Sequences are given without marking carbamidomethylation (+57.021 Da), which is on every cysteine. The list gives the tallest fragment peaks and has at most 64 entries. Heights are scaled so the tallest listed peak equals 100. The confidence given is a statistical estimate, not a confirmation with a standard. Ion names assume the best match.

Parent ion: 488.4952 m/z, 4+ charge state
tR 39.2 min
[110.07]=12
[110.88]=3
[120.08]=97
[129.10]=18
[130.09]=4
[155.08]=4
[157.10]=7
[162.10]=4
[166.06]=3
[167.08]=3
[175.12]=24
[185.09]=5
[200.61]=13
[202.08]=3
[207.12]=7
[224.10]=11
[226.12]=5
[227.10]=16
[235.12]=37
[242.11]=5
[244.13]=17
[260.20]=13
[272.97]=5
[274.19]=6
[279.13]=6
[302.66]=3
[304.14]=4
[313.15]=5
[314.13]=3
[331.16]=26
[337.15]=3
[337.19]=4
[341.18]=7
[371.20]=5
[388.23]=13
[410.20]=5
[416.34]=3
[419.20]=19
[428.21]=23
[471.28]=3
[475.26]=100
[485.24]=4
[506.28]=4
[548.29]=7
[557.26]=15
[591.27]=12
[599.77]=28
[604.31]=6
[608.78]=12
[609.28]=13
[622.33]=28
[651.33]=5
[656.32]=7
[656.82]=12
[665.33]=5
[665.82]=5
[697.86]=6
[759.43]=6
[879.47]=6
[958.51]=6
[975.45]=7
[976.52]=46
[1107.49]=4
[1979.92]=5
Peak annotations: 175.12 is y1 | 274.19 is y2 | 388.23 is y3 | 475.26 is y4 | 622.33 is y5 | 879.47 is y8 | 976.52 is y9 | 697.86 is y13^2 | 244.13 is b2 | 331.16 is b3 | 428.21 is b4 | 557.26 is b5 | 279.13 is b5^2 | 975.45 is b9 | 608.78 is b12^2 | 371.20 is y3-17 | 604.31 is y5-18 | 302.66 is y5-18^2 | 958.51 is y9-18 | 548.29 is y10-18^2 | 226.12 is b2-18 | 227.10 is b2-17 | 313.15 is b3-18 | 314.13 is b3-17 | 410.20 is b4-18 | 599.77 is b12-18^2 | 656.32 is b13-18^2 | 155.08 is internal PG | 157.10 is internal SP-28 | 167.08 is internal SP-18 | 185.09 is internal SP | 202.08 is internal SN | 207.12 is internal PH-28 | 224.10 is internal PGS-18 | 235.12 is internal PH | 242.11 is internal PGS | 419.20 is internal PSPH | 110.07 is H immonium | 120.08 is F immonium | 609.28 is b12^2 isotope
Best hit: KDSPEPSPHPGSLFSNVR
How sure: very high, 99%
Mods: none
Molecular formula: C85H131N25O28
Monoisotopic mass: 1949.9595 Da
Mass error: -4.0 ppm
Backbone bonds with an ion: 12 of 17
Source protein: CMRF35-like molecule 6 (CD300C, Q08708)
Residues: 166-183
Species: Homo sapiens
Order not shown by the fragments: K1-D2, P6-H9, G11-S12

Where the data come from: Organism(s): Homo sapiens. The proteins had been digested by trypsin. Fragmentation technique: HCD.